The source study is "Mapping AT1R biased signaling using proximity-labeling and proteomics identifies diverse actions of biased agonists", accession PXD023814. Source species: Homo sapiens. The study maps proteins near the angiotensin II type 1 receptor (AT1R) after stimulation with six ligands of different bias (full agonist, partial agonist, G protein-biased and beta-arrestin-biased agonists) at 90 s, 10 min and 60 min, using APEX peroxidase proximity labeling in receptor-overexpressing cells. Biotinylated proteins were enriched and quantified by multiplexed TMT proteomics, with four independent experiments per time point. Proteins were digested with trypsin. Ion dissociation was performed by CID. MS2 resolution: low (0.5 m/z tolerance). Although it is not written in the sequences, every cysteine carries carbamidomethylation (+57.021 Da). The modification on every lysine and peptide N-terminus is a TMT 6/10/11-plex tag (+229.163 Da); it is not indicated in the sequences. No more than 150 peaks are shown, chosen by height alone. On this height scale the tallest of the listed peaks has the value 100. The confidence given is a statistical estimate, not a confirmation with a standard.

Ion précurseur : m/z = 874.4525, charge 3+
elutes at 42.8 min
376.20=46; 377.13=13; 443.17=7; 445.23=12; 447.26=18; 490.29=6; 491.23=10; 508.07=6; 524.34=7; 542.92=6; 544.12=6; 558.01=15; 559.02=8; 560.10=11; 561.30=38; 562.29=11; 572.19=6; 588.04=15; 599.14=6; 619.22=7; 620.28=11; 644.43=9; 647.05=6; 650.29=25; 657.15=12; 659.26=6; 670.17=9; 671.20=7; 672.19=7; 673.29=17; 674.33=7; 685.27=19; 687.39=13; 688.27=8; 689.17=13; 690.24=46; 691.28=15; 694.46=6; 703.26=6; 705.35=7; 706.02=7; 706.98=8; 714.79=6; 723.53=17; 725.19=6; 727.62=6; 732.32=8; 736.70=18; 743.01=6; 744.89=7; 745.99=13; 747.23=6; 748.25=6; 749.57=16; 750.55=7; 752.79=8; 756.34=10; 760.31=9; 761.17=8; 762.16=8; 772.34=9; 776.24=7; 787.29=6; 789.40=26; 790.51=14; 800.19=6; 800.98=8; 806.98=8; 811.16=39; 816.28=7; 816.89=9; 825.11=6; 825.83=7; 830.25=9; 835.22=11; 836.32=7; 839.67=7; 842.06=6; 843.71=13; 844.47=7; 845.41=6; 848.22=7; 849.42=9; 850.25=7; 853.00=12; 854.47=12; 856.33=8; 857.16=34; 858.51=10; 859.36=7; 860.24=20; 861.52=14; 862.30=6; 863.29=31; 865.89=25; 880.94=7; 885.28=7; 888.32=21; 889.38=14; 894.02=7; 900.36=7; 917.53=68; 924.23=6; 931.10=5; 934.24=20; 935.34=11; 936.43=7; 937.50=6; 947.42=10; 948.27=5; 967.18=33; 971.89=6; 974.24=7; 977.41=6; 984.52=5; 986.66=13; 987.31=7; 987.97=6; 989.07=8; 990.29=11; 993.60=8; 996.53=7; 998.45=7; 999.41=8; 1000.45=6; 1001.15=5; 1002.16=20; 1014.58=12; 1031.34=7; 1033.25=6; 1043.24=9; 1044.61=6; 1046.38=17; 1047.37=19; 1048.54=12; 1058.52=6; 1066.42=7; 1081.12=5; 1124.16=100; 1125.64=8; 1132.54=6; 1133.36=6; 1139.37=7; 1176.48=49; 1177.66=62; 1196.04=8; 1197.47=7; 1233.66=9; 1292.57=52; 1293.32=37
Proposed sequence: GCDCLVLEPSEMIVVENAK 99%
Share of listed intensity explained: 24% | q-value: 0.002 | Order taken from the database: G1-L5, V6-L7, P9-E11
Assignments: y1 +K at 376.20 | y2 +A at 447.26 | y3 +N at 561.30 | y4 +E at 690.24 | y5 +V at 789.40 | y6 +V at 888.32 | y8 +MI at 1132.54 | y11++ +PSE at 723.53 | b5 at 835.22 | b7 +VL at 1047.37 | b8 +E at 1176.48 | b12++ at 811.16 | y4-NH3 at 673.29 | y5-NH3 at 772.34 | b13-H2O++ at 858.51 | y1 13C at 377.13 | y3 13C at 562.29 | y4-NH3 13C at 674.33 | y4 13C at 691.28 | y5 13C at 790.51 | b5 13C at 836.32 | y6 13C at 889.38 | b7 13C at 1048.54